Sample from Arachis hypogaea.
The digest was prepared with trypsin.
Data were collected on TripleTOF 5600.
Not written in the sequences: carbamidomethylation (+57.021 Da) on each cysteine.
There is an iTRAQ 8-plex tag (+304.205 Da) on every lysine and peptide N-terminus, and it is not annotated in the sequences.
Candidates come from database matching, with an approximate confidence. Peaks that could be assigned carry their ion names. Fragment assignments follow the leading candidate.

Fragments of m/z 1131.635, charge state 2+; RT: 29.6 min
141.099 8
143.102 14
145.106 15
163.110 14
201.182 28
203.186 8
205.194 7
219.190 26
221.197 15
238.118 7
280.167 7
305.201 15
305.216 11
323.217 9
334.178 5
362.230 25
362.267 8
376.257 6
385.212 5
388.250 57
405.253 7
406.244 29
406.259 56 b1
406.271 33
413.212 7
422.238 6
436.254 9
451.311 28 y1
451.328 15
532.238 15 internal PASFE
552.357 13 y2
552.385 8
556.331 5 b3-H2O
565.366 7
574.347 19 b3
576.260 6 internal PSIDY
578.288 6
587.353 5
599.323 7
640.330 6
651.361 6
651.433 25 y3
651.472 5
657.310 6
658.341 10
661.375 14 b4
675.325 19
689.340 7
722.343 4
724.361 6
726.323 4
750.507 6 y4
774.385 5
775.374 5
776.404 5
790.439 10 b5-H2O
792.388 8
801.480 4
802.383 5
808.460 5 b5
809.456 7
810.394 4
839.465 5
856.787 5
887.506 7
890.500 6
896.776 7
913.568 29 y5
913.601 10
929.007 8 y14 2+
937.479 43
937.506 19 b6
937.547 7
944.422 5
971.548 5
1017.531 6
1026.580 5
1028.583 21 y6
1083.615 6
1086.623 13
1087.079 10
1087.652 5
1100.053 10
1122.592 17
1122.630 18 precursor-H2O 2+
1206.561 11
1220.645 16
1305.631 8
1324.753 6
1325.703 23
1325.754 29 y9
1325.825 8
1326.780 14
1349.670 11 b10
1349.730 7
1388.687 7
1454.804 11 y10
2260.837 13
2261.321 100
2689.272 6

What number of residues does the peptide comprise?
A total of 15 residues.

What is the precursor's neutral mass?
Result 2261.255 Da; calc: (m/z − 1.00728) × 2.

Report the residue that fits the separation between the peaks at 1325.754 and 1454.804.
The spacing comes out at 129.050. That corresponds to glutamate (E), residue mass 129.043.

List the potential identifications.
TPASFEPSIDYVVTK (confidence 0.99)

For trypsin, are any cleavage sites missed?
There are none.

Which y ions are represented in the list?
y1, y2, y3, y4, y5, y6, y9, y10 and y14.

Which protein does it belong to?
Carbamoyl phosphate synthase arginine-specific large chain, chloroplastic (Ahy_A03g016899, A0A445E4R0), residues 431 to 445 (shared; other genes: 4).